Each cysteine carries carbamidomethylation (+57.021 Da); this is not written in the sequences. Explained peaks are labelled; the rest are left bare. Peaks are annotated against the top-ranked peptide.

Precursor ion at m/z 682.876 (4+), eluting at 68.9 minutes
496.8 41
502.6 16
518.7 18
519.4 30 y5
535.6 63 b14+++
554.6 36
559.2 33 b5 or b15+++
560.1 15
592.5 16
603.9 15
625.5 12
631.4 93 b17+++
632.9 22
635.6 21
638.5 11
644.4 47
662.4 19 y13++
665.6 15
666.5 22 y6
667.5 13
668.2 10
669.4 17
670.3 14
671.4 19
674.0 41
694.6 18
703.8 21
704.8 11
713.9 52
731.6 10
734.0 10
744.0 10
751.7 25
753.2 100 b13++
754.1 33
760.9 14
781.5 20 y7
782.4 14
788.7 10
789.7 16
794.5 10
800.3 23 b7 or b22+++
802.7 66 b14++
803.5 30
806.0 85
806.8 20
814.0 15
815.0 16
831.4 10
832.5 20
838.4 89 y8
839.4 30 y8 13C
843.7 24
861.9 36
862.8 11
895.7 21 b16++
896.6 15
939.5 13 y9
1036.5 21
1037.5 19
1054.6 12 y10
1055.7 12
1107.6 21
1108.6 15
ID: TSKLEQLKQFTTVVADTGDFSTLAK
Confidence: high
Molecular formula: C121H198N30O41; Cleavages seen: 9 of 24; Order not fixed by the main ion series: T1-T12, S21-K25

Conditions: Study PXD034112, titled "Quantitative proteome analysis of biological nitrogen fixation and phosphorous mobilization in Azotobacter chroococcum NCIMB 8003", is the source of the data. Recorded for this sample: organism: Azotobacter chroococcum; strain: NCIMB 8003; material: cells. The digesting enzyme was trypsin. Acquisition: CID on Orbitrap Fusion. Fragment masses are of low resolution, good to about 0.5 m/z.